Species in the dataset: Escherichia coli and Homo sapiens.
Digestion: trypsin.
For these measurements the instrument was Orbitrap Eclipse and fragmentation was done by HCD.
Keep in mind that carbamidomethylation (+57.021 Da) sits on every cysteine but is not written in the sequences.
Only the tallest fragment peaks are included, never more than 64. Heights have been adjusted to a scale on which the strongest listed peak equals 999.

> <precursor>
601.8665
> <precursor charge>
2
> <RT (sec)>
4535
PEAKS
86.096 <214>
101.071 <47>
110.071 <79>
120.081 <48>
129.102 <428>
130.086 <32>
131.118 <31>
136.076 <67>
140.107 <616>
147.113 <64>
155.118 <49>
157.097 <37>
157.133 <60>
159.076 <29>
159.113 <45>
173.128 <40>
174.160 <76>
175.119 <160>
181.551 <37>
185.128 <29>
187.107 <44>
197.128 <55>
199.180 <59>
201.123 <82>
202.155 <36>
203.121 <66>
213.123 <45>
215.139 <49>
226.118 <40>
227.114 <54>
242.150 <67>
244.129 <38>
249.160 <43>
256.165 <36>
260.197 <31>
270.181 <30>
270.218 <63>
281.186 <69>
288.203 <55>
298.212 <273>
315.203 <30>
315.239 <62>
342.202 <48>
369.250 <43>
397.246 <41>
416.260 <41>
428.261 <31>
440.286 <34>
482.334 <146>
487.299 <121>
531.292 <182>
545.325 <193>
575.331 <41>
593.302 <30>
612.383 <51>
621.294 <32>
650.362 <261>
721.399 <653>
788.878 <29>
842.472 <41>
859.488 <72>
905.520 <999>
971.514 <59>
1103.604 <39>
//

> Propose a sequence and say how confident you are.
* LK(prop)K(prop)AYAQIR (prob. 90%)

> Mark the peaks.
y1 175.119
y2 288.203
y3 416.260
y4 487.299
y5 650.362
y6 721.399
y7 905.520
y8²⁺ 545.325
b2 298.212
b3 482.334
b2-NH3 281.186
a2 270.218
internal QI 242.150
internal K(prop)A 256.165
internal K(prop)K(prop) 369.250
internal K(prop)K(prop)A 440.286
L/I immonium 86.096
Q immonium 101.071
Y immonium 136.076

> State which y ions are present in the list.
y1, y2, y3, y4, y5, y6, y7 and y8.

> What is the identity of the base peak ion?
The peak at m/z 905.520 is assigned to y7, which represents the last 7 residues (KAYAQIR), charge 1+.

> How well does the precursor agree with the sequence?
By calculation the m/z is 601.8664, which means an error of +0.1 ppm.